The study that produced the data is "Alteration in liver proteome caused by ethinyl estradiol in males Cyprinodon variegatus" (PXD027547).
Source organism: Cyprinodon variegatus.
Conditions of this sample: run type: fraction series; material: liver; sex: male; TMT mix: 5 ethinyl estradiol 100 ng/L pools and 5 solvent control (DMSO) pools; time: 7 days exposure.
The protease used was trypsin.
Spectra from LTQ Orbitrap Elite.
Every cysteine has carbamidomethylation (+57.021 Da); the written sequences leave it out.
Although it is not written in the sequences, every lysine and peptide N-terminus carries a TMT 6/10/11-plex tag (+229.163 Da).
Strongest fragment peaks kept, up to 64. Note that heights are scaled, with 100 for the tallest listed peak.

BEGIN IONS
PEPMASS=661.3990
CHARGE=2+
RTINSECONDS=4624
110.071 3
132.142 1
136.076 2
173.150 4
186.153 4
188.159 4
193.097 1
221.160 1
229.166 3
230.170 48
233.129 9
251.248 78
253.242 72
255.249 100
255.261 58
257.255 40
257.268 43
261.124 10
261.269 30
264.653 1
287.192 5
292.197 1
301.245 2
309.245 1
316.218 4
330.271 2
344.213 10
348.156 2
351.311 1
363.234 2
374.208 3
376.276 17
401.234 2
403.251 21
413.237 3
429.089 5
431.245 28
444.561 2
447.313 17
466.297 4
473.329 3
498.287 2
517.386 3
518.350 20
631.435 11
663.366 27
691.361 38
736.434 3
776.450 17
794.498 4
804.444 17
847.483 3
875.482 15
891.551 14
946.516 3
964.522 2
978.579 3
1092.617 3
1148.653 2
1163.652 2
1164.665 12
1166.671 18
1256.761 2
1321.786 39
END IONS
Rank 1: GGSPYLAAK (low); alternatively GGSPYIAAK (low)
Precursor neutral mass: 1320.783 Da
Peak labels (top candidate): 136.08 (imm(Y)), 230.17 (tag ion), 287.19 (b1+), 316.22 (y4++), 344.21 (b2+), 348.16 (internal SPY), 374.21 (internal PYL), 376.28 (y1+), 403.25 (a3+), 413.24 (b3-H2O+), 431.25 (b3+), 447.31 (y2+), 518.35 (y3+), 631.44 (y4+), 663.37 (a5+), 691.36 (b5+), 776.45 (a6+), 794.50 (y5+), 804.44 (b6+), 847.48 (a7+), 875.48 (b7+), 891.55 (y6+), 946.52 (b8+), 978.58 (y7+), 1321.79 (prec+)